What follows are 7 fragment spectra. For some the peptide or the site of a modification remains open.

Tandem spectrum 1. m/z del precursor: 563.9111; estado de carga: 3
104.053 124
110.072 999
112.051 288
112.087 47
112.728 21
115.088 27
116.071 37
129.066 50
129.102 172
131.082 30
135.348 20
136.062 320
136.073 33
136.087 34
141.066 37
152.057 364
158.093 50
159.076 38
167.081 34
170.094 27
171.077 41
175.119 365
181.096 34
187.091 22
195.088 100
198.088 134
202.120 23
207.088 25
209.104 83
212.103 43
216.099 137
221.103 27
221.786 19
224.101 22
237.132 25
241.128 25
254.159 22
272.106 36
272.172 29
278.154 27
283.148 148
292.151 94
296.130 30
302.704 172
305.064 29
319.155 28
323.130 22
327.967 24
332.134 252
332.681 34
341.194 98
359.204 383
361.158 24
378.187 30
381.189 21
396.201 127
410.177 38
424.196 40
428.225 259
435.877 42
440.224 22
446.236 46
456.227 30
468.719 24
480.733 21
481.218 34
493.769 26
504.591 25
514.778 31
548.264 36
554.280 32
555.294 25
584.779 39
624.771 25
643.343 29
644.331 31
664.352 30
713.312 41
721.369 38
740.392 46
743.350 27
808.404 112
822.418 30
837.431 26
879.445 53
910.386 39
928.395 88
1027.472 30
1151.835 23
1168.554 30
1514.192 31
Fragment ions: y1 +R (175.119) | y3 +PS (359.204) | y5^2 +HS(+79.97) (332.134) | y7^2 +GV (410.177) | b2 +AG (129.066) | b3 +S (216.099) | b5 +AH (424.196) | b6 +G (481.218) | b8 +TM (713.312) | b11 +ASG (928.395) | b12 +V (1027.472) | y1-NH3 (158.093) | y3-H2O (341.194) | y4-H3PO4 (428.225) | y5-H3PO4^2 (283.148) | y5-H2O^2 (323.130) | y6-H3PO4 (664.352) | y6-H3PO4^2 (332.681) | y7-H3PO4 (721.369) | y8-H3PO4 (808.404) | y9-H3PO4 (879.445) | y9-H3PO4^2 (440.224) | y12-H3PO4 (1168.554) | y12-H3PO4^2 (584.779) | y12-H2O^2 (624.771) | b3-H2O (198.088) | b11-H2O (910.386) | a5 (396.201) | internal SA-CO (131.082) | internal SA-H2O (141.066) | internal SA (159.076) | internal HG (195.088) | internal AH (209.104) | internal HS(+79.97) (305.064) | internal SGVH (381.189) | Imm-M (104.053) | Imm-H (110.072) | Imm-R-NH3 (112.087)
Candidates: {"AGSAHGTMASGVHS(+79.97)PSR": "98%"}
Neutral mass: 1688.711 Da

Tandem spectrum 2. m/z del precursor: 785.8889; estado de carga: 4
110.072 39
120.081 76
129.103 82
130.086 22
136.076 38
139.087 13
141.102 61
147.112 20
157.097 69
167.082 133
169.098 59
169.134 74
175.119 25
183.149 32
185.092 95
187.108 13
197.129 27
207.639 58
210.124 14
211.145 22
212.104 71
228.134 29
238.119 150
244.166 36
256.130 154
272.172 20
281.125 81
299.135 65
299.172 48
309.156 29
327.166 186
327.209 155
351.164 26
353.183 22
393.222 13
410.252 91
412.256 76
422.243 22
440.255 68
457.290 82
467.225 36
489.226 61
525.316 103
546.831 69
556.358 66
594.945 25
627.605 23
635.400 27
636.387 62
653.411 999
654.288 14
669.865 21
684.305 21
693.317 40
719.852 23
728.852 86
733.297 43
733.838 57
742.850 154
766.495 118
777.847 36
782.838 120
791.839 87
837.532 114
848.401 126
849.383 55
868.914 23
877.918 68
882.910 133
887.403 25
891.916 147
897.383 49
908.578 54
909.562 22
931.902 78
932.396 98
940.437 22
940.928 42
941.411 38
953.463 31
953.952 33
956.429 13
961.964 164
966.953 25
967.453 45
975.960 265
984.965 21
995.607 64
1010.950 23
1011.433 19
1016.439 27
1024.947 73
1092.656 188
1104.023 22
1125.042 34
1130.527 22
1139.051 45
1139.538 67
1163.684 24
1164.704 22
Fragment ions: y1 +K (147.112) | y2 +P (244.166) | y4 +GR (457.290) | y5 +V (556.358) | y6 +P (653.411) | y6^2 (327.209) | y7 +L (766.495) | y8 +A (837.532) | y9 +A (908.578) | y10 +S (995.607) | y11 +P (1092.656) | y11^2 (546.831) | y12 +A (1163.684) | b4 (489.226) | b8 (887.403) | b14^2 (791.839) | b16^2 +PN (897.383) | b17^3 +S (627.605) | b19^2 +PA (1024.947) | y1-H2O (129.103) | y1-NH3 (130.086) | y6-NH3 (636.387) | b9-H3PO4 (956.429) | b13-H3PO4^2 (693.317) | b13-H2O^2 (733.297) | b14-H3PO4^2 (742.850) | b14-H2O^2 (782.838) | b16-H3PO4^2 (848.401) | b17-H3PO4^2 (891.916) | b17-H2O^2 (931.902) | b17-NH3^2 (932.396) | b18-H3PO4^2 (940.437) | b19-H3PO4^2 (975.960) | b19-NH3^2 (1016.439) | internal PA-CO (141.102) | internal VG (157.097) | internal SP-H2O (167.082) | internal PA (169.098) | internal VP-CO (169.134) | internal LP-CO (183.149) | internal SP (185.092) | internal SV (187.108) | internal VP (197.129) | internal LP (211.145) | internal PN (212.104) | internal SPA-H2O (238.119) | internal SPA (256.130) | internal PNS-H2O (281.125) | internal PNS (299.135) | internal APSA (327.166) | internal SPAP (353.183) | internal PVGR (410.252) | internal PNSPA (467.225)
Candidates: {"NSMRPATES(+79.97)REGSVPNSPAPSAALPVGRPK": "55%", "NSMRPATESREGS(+79.97)VPNSPAPSAALPVGRPK": "35%", "NSMRPAT(+79.97)ESREGSVPNSPAPSAALPVGRPK": "5%"}
Neutral mass: 3139.526 Da

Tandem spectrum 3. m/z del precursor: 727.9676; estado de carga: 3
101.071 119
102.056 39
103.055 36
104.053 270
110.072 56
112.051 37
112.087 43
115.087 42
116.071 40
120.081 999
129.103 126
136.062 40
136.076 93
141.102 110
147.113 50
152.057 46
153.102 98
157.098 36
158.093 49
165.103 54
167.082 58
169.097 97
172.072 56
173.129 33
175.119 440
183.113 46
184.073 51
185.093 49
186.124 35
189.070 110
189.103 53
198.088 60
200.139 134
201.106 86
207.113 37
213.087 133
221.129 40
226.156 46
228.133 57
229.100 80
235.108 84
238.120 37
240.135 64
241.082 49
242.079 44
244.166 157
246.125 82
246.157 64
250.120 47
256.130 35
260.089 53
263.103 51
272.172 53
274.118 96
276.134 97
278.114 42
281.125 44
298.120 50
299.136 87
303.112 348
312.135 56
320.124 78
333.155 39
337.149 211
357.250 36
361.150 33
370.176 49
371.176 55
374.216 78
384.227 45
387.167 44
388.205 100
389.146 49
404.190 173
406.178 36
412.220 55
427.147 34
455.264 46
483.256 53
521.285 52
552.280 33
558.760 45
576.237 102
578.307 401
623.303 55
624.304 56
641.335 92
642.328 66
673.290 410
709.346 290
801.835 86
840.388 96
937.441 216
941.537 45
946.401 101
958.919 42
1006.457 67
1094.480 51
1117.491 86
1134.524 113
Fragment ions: y1 +R (175.119) | y2 +A (246.157) | y3 +Q (374.216) | y4 +F (521.285) | y5 +G (578.307) | y6 +M (709.346) | y7 +M (840.388) | y8 +P (937.441) | b2 +MG (189.070) | b3 +N (303.112) | y1-NH3 (158.093) | y9-H3PO4 (1006.457) | y10-H3PO4 (1134.524) | internal DGS-H2O (242.079) | internal DGS (260.089) | internal GFQ (333.155) | Imm-Q (101.071) | Imm-M (104.053) | Imm-R-NH3 (112.087) | Imm-F (120.081)
Candidates: {"MGNIDGSFQQS(+79.97)PMMGFQAR": "98%"}
Neutral mass: 2180.881 Da

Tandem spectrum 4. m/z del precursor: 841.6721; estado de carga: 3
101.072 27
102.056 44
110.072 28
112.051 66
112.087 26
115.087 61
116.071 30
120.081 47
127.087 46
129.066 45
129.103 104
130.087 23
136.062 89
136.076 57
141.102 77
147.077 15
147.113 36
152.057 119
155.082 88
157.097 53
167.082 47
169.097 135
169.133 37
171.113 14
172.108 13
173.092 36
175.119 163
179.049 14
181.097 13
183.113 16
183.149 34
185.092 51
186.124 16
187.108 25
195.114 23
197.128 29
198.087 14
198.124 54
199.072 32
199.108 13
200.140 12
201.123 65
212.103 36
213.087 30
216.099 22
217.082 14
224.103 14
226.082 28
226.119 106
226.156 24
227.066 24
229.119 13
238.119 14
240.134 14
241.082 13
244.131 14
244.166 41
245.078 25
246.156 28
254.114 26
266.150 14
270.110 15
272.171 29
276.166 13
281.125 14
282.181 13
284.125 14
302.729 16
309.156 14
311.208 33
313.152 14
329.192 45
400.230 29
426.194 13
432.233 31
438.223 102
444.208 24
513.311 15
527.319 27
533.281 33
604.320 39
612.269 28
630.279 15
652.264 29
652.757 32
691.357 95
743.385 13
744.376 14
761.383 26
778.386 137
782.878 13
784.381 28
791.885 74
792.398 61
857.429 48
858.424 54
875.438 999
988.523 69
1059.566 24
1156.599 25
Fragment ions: y1 +R (175.119) | y2 +A (246.156) | y3 +W (432.233) | y4 +T (533.281) | y5 +A (604.320) | y6 +S (691.357) | y7 +S (778.386) | y8 +P (875.438) | y8^2 (438.223) | y9 +L (988.523) | y10 +A (1059.566) | y8-H2O (857.429) | b6-H3PO4 (630.279) | internal GPA (226.119) | internal DGP (270.110) | internal PAL (282.181) | internal PSSAT (444.208) | Imm-E (102.056) | Imm-R-NH3 (112.087)
Candidates: {"S(+79.97)SSKEES(+79.97)ENGDGPALPSSATWAR": "35%", "SS(+79.97)SKEES(+79.97)ENGDGPALPSSATWAR": "25%", "SSS(+79.97)KEES(+79.97)ENGDGPALPSSATWAR": "25%", "S(+79.97)S(+79.97)SKEESENGDGPALPSSATWAR": "5%"}
Neutral mass: 2521.994 Da

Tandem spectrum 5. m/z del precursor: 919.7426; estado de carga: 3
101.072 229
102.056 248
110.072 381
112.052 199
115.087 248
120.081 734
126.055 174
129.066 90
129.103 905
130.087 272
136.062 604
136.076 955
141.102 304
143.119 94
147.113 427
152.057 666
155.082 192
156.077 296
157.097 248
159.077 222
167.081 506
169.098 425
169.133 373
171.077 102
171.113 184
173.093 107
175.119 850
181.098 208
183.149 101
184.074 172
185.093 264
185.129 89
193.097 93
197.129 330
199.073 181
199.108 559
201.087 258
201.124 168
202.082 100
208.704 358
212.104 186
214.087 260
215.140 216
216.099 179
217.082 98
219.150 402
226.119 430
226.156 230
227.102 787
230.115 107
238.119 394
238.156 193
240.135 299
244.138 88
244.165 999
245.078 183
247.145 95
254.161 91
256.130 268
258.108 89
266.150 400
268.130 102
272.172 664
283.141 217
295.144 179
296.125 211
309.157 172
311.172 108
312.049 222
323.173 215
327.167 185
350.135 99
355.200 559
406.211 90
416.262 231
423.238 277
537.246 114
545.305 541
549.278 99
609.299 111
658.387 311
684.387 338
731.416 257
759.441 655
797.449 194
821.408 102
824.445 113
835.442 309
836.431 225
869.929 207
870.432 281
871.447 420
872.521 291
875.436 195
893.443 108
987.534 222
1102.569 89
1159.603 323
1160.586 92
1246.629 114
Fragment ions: y1 +R (175.119) | y3 +QL (416.262) | y4 +E (545.305) | y5 +I (658.387) | y6 +T (759.441) | y7 +L (872.521) | y9 +DD (1102.569) | y10 +G (1159.603) | y11 +S (1246.629) | b2 +VG (157.097) | b3-H2O (240.135) | b4-H3PO4 (327.167) | a2 (129.103) | Imm-Q (101.072) | Imm-E (102.056)
Candidates: {"VGTS(+79.97)PRPES(+79.97)PAASNSGDDLTIEQLR": "50%", "VGTSPRPES(+79.97)PAAS(+79.97)NSGDDLTIEQLR": "15%", "VGTS(+79.97)PRPESPAAS(+79.97)NSGDDLTIEQLR": "15%", "VGT(+79.97)SPRPES(+79.97)PAASNSGDDLTIEQLR": "10%"}
Neutral mass: 2756.206 Da

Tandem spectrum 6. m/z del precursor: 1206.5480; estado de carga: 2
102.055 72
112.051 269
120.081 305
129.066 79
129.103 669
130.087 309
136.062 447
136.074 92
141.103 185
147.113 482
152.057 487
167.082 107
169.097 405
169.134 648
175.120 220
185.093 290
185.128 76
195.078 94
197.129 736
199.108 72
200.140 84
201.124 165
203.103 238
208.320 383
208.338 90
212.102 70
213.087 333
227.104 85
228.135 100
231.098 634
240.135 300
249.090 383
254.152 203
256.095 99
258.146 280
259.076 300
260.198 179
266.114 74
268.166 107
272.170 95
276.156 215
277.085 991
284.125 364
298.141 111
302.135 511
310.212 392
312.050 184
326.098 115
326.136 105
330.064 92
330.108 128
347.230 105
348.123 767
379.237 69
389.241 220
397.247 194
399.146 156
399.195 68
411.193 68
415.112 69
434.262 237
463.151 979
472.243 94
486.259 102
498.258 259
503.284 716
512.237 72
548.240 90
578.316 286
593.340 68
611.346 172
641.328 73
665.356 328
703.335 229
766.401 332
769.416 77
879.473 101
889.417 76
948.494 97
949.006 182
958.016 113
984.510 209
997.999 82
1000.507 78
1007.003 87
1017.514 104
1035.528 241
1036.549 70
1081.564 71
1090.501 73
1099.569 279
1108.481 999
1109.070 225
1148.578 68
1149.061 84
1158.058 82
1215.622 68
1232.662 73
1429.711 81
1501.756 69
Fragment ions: y1 +K (147.113) | y2 +I (260.198) | y3 +S (347.230) | y4 +S (434.262) | y6 +GS (578.316) | y7 +S (665.356) | y8 +T (766.401) | y9 +L (879.473) | b2 +TE (231.098) | b3 +A (302.135) | b4 +P (399.195) | b5 +V (498.258) | b6 +L (611.346) | b8 +SA (769.416) | b10 +SQ (984.510) | y1-H2O (129.103) | y1-NH3 (130.087) | y5-H2O (503.284) | y10-H3PO4 (948.494) | y11-H3PO4 (1035.528) | y20-H3PO4^2 (1007.003) | b2-H2O (213.087) | b3-H2O (284.125) | b6-H2O (593.340) | a2 (203.103) | internal APV (268.166) | internal EAP (298.141) | internal PVL (310.212) | internal PVLS (397.247) | Imm-E (102.055)
Candidates: {"TEAPVLSASQS(+79.97)KSS(+79.97)LTSGSSSIK": "45%", "TEAPVLSASQS(+79.97)KS(+79.97)SLTSGSSSIK": "25%", "TEAPVLSASQSKS(+79.97)S(+79.97)LTSGSSSIK": "10%", "TEAPVLSAS(+79.97)QSKSS(+79.97)LTSGSSSIK": "5%"}
Neutral mass: 2411.081 Da

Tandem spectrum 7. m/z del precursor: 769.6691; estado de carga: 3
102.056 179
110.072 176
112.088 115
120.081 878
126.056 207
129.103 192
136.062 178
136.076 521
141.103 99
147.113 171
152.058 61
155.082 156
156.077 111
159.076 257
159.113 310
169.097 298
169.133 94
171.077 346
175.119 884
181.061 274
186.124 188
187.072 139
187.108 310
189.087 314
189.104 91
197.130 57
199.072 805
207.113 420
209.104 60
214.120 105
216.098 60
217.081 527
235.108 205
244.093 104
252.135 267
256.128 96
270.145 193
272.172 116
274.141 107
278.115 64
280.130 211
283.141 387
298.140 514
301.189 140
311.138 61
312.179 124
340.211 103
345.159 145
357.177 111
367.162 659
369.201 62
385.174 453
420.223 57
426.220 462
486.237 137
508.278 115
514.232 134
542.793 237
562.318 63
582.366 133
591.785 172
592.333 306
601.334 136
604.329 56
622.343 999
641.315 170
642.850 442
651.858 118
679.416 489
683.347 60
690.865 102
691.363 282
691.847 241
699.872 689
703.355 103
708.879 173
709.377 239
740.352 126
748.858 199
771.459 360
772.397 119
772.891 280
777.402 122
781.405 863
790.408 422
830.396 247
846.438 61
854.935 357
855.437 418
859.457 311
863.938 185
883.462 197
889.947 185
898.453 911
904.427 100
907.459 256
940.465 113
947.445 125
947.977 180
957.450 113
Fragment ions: y1 +R (175.119) | y2 +H (312.179) | y3 +G (369.201) | y4 +G (426.220) | y6 +PV (622.343) | b2 +ES (217.081) | y7-H3PO4 (691.363) | y9-H3PO4 (859.457) | y10-H3PO4^2 (508.278) | y11-H2O^2 (591.785) | y12-H3PO4^2 (601.334) | y12-H2O^2 (641.315) | y13-H3PO4^2 (651.858) | y13-H2O^2 (691.847) | y14-H3PO4^2 (708.879) | y14-H2O^2 (748.858) | y15-H3PO4^2 (790.408) | y15-H2O^2 (830.396) | y16-H3PO4^2 (863.938) | y16-NH3^2 (904.427) | y17-H3PO4^2 (947.445) | b2-H2O (199.072) | b3-H2O (298.140) | b4-H3PO4 (385.174) | a1 (102.056) | a2 (189.087) | internal VGG (214.120) | Imm-H (110.072) | Imm-R-NH3 (112.088) | Imm-F (120.081) | Imm-Y (136.076) | y14-H3PO4^2 iso1 (709.377)
Candidates: {"ESVS(+79.97)FYNTVSRPAS(+79.97)PVGGHR": "60%", "ES(+79.97)VSFYNTVSRPAS(+79.97)PVGGHR": "20%", "ESVSFYNTVS(+79.97)RPAS(+79.97)PVGGHR": "15%"}
Neutral mass: 2305.985 Da

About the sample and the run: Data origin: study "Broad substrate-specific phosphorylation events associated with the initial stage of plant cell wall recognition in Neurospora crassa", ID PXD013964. Sample organism: Neurospora crassa. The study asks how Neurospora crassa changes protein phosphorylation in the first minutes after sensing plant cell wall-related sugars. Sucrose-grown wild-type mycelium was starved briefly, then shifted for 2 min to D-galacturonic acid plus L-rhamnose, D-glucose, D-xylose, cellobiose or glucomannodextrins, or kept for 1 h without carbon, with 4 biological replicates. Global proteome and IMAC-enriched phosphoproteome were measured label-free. Cleaved with trypsin. Acquisition was done on Q Exactive.